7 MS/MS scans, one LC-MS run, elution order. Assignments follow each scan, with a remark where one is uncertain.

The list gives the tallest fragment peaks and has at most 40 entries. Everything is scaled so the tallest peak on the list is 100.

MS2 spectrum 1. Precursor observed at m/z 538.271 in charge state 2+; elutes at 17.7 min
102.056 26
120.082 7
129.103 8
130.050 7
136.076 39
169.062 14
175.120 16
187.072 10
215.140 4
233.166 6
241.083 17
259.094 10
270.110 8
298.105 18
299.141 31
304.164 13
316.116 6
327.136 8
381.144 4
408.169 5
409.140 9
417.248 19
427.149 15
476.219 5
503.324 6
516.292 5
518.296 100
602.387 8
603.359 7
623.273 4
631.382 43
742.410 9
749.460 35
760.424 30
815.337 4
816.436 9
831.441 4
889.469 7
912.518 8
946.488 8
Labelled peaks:
| m/z | ion |
|---|---|
| 175.120 | y1 |
| 304.164 | y2 |
| 417.248 | y3 |
| 518.296 | y4 |
| 631.382 | y5 |
| 760.424 | y6 |
| 889.469 | y7 |
| 946.488 | y8 |
| 187.072 | b2 |
| 316.116 | b3 |
| 742.410 | y6-H2O |
| 169.062 | b2-H2O |
| 298.105 | b3-H2O |
| 427.149 | b4-H2O |
| 102.056 | a1 |
| 215.140 | int. IT |
| 241.083 | int. EE-H2O |
| 259.094 | int. EE |
First choice: EGEEITLER, 99%

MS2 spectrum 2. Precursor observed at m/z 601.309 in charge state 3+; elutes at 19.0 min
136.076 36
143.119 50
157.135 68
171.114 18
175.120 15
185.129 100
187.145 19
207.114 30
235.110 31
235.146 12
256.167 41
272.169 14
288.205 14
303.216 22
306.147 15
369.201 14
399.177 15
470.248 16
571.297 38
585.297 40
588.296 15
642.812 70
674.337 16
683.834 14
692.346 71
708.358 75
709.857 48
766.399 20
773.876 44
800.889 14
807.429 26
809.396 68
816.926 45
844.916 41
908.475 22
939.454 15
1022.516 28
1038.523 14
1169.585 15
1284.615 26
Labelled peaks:
| m/z | ion |
|---|---|
| 175.120 | y1 |
| 369.201 | y3 |
| 470.248 | y4 |
| 571.297 | y5 |
| 708.358 | y6 |
| 807.429 | y7 |
| 908.475 | y8 |
| 1022.516 | y9 |
| 1169.585 | y10 |
| 585.297 | y10²⁺ |
| 1284.615 | y11 |
| 642.812 | y11²⁺ |
| 692.346 | y12²⁺ |
| 773.876 | y13²⁺ |
| 809.396 | y14²⁺ |
| 844.916 | y15²⁺ |
| 185.129 | b2 |
| 256.167 | b3 |
| 683.834 | y12-NH3²⁺ |
| 800.889 | y14-NH3²⁺ |
| 157.135 | a2 |
| 207.114 | int. AY-CO |
| 235.110 | int. AY |
| 306.147 | int. AAY |
| 136.076 | Y immonium |
First choice: IAAYVDFNTVHTTHGR, 99%

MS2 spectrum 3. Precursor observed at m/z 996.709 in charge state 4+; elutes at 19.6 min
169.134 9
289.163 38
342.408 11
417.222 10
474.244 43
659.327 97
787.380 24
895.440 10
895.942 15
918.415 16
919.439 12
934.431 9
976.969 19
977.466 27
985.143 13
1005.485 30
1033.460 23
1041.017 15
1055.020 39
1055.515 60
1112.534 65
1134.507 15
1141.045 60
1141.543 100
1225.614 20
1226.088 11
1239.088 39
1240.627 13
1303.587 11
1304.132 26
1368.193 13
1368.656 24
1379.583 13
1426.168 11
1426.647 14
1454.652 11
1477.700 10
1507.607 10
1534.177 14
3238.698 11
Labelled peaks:
| m/z | ion |
|---|---|
| 289.163 | y3 |
| 417.222 | y4 |
| 474.244 | y5 |
| 659.327 | y7 |
| 787.380 | y8 |
| 918.415 | y9 |
| 1033.460 | y10 |
| 1134.507 | y11 |
| 1507.607 | y14 |
| 895.440 | b18²⁺ |
| 976.969 | b19²⁺ |
| 1005.485 | b20²⁺ |
| 1055.020 | b21²⁺ |
| 1112.534 | b22²⁺ |
| 1141.045 | b23²⁺ |
| 1239.088 | b25²⁺ |
| 895.942 | b18²⁺ M+1 |
| 977.466 | b19²⁺ M+1 |
| 1055.515 | b21²⁺ M+1 |
| 1141.543 | b23²⁺ M+1 |
First choice: LAGDGPRNPENERTGPAGYGVDGPVEEDTDMQGQGQGGR, 90%

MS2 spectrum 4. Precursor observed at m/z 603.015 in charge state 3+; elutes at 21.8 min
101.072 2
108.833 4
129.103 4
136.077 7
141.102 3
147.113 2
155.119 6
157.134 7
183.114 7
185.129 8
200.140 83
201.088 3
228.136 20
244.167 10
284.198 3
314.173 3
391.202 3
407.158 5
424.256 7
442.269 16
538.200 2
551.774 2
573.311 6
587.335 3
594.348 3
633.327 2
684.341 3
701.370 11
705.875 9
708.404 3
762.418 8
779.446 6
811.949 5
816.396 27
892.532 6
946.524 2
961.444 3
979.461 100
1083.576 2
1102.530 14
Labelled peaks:
| m/z | ion |
|---|---|
| 147.113 | y1 |
| 633.327 | y5 |
| 946.524 | y8 |
| 1083.576 | y9 |
| 705.875 | y13²⁺ |
| 762.418 | y14²⁺ |
| 811.949 | y15²⁺ |
| 185.129 | b2 |
| 284.198 | b3 |
| 129.103 | y1-H2O |
| 701.370 | b14-NH3²⁺ |
| 157.134 | a2 |
| 101.072 | Q immonium |
First choice: ALVLGAQAHSILDENKK, 90%
Probable co-eluting peptide: NIYDQMPTPK, 2+, precursor 603.80. Ions: b2 228.136, y2 244.167, b3 391.202, y4 442.269, y5 573.311, y7 816.396, y8 979.461

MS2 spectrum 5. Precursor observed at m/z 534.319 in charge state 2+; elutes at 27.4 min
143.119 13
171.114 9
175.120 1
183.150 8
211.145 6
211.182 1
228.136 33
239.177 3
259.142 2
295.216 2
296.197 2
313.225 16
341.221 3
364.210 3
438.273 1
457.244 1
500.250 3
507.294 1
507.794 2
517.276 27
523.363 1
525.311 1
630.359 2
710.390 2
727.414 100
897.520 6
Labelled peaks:
| m/z | ion |
|---|---|
| 175.120 | y1 |
| 517.276 | y5 |
| 259.142 | y5²⁺ |
| 630.359 | y6 |
| 727.414 | y7 |
| 364.210 | y7²⁺ |
| 897.520 | y9 |
| 171.114 | b2 |
| 228.136 | b3 |
| 341.221 | b4 |
| 438.273 | b5 |
| 500.250 | y5-NH3 |
| 710.390 | y7-NH3 |
| 143.119 | a2 |
| 313.225 | a4 |
| 525.311 | p-H2O²⁺ |
| 183.150 | int. LP-CO |
| 211.145 | int. LP |
First choice: GLGLPIPGSTR, 99%

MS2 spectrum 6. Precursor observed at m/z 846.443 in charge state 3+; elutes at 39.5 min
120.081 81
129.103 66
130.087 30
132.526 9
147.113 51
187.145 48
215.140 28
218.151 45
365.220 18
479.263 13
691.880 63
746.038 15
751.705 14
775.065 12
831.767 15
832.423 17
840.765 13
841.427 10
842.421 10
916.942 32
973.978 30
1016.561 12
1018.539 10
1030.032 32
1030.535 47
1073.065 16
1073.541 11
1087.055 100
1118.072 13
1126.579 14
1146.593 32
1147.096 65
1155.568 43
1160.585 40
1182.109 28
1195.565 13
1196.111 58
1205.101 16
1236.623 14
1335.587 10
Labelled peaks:
| m/z | ion |
|---|---|
| 147.113 | y1 |
| 218.151 | y2 |
| 365.220 | y3 |
| 479.263 | y4 |
| 691.880 | y12²⁺ |
| 842.421 | y14²⁺ |
| 1126.579 | y18²⁺ |
| 775.065 | y19³⁺ |
| 215.140 | b2 |
| 1155.568 | b9 |
| 916.942 | b15²⁺ |
| 1030.032 | b17²⁺ |
| 1087.055 | b18²⁺ |
| 1160.585 | b19²⁺ |
| 1196.111 | b20²⁺ |
| 129.103 | y1-H2O |
| 130.087 | y1-NH3 |
| 1118.072 | y18-NH3²⁺ |
| 187.145 | a2 |
| 840.765 | p-NH3³⁺ |
| 120.081 | F immonium |
| 1030.535 | b17²⁺ M+1 |
First choice: TIAPWREWDFASRTDLLNFAK, 90%

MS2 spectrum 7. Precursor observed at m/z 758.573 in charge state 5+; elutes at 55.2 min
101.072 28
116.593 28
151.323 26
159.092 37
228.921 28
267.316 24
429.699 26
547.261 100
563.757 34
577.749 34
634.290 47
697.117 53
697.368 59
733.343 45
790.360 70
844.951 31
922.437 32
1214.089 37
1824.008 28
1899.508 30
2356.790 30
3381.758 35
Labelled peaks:
| m/z | ion |
|---|---|
| 547.261 | y6 |
| 733.343 | y7 |
| 790.360 | y8 |
| 577.749 | b9²⁺ |
| 634.290 | b10²⁺ |
| 1214.089 | b21²⁺ |
| 159.092 | W immonium |
First choice: YHHDLDEPFIIDEPAVVHLADVVATAMGWGGSGNR, 60% or none of these, 40%

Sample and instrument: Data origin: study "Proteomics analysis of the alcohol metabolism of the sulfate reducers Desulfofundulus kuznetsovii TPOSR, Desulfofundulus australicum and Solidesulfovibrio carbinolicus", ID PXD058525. Sample details: material: cells; genotype: wild type; treatment: electron donor: ethanol; dose: 20 mM; medium: sulfate basal medium with cobalt and vitamin B12; time: mid-exponential phase. The protease used was trypsin. MS/MS on Orbitrap Exploris 480, fragmentation by HCD.